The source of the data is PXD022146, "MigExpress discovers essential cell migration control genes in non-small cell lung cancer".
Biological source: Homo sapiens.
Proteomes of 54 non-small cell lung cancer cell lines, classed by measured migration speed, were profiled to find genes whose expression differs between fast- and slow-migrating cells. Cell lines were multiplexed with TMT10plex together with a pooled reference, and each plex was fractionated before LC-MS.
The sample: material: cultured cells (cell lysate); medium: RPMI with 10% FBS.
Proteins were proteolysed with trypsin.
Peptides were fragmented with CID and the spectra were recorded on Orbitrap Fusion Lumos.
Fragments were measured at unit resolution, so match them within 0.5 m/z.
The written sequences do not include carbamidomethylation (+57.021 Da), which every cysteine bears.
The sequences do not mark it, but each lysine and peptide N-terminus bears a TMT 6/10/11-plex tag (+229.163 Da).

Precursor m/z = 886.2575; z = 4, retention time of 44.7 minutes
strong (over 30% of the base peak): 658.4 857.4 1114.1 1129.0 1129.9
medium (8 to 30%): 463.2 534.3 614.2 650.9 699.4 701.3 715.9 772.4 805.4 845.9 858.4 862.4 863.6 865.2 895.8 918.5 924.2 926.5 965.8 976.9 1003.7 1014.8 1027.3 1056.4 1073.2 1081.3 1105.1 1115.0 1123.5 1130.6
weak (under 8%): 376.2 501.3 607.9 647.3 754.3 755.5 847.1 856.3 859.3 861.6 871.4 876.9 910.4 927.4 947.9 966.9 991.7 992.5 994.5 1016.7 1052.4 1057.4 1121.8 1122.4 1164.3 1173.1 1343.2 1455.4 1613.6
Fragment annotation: {"376.2": "y1+", "463.2": "y2+", "534.3": "y3+", "647.3": "y4+", "857.4": "y6+", "607.9": "y7++", "658.4": "y8++", "845.9": "y11++", "910.4": "y12++", "1016.7": "y14++", "1073.2": "y15++", "1130.6": "y16++", "924.2": "y20+++", "947.9": "y21+++", "976.9": "y22+++", "1014.8": "y23+++", "1052.4": "y24+++", "1081.3": "y25+++", "501.3": "b3+", "614.2": "b4+", "701.3": "b5+", "772.4": "b6+", "699.4": "b11++", "805.4": "b13++", "862.4": "b14++", "926.5": "b15++", "1114.1": "b18++", "1343.2": "b20++", "895.8": "b20+++", "965.8": "b22+++", "1003.7": "b23+++", "1027.3": "b24+++", "1121.8": "y16-H2O++", "1105.1": "b18-H2O++", "715.9": "y15+++ or y9++", "1056.4": "b17++ or b25+++", "858.4": "y6+ iso1"}
Best candidate: ASLLSAPPCRDIVIEMEDTKPLLASK [firm, 99%]
PTMs: only the fixed ones | Precursor mass error: +4.0 ppm | Bonds covered: 19 of 25 | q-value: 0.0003 | Neutral mass: 3541.001 Da | Order not fixed by the main ion series: P7-R10, M16-D18, P21-L22